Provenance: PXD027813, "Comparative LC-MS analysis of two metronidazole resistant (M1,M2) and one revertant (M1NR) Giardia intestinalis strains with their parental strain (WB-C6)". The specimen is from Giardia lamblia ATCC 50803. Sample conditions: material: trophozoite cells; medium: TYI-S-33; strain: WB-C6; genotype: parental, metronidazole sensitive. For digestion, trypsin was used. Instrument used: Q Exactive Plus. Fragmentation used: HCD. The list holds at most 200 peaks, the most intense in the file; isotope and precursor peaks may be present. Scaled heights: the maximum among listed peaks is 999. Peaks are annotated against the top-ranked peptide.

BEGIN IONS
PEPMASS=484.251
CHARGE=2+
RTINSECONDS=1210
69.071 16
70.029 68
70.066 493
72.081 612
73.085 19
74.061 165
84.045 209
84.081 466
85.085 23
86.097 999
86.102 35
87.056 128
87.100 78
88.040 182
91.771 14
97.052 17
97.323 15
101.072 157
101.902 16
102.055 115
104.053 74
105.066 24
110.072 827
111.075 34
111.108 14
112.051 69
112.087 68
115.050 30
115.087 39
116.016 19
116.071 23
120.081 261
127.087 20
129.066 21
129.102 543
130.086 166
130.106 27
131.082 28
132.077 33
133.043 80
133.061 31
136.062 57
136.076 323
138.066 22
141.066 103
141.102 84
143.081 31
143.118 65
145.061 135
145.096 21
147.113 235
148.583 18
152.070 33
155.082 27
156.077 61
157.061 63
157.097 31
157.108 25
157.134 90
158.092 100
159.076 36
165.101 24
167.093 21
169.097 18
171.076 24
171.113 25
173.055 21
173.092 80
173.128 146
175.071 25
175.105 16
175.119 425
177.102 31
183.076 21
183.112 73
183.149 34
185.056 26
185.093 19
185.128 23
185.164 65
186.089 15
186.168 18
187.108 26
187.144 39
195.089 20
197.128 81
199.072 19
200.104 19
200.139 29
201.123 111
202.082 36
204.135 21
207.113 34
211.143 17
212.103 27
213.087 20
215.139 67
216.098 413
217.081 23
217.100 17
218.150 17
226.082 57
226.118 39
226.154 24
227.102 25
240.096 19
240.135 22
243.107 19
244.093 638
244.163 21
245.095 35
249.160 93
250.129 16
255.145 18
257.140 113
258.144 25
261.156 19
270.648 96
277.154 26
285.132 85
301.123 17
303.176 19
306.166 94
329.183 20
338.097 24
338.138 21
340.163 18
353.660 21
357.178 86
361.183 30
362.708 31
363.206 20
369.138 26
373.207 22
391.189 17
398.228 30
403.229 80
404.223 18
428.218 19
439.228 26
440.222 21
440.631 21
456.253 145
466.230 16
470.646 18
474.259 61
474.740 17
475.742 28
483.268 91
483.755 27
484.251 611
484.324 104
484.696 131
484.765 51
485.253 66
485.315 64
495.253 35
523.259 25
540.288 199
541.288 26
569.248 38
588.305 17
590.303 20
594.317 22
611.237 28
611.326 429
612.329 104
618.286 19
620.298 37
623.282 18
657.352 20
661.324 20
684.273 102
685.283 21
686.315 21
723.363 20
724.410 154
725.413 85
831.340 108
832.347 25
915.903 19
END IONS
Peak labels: [(175.119, "y1 +R"), (403.229, "y3 +LD"), (540.288, "y4 +H"), (270.648, "y4^2+"), (611.326, "y5 +A"), (306.166, "y5^2+"), (724.410, "y6 +I"), (362.708, "y6^2+"), (398.228, "y7^2+ +A"), (244.093, "b2 +D(+57.02)A"), (357.178, "b3 +I"), (428.218, "b4 +A"), (157.108, "y1-18"), (158.092, "y1-17"), (523.259, "y4-17"), (226.082, "b2-18"), (145.061, "a1"), (216.098, "a2"), (329.183, "a3"), (475.742, "precursor-17^2+"), (484.251, "precursor^2+"), (86.097, "L/I immonium"), (88.040, "D immonium"), (110.072, "H immonium"), (112.087, "R-17 immonium"), (87.100, "L/I immonium iso1"), (111.075, "H immonium iso1"), (217.100, "a2 iso1"), (245.095, "b2 iso1"), (363.206, "y6^2+ iso1"), (541.288, "y4 iso1"), (612.329, "y5 iso1"), (725.413, "y6 iso1")]
Plausible peptides:
* D(+57.02)AIAHLDR	likely
* (+57.02)-DAIAHLDR	long shot
The doubt is over which residue is modified.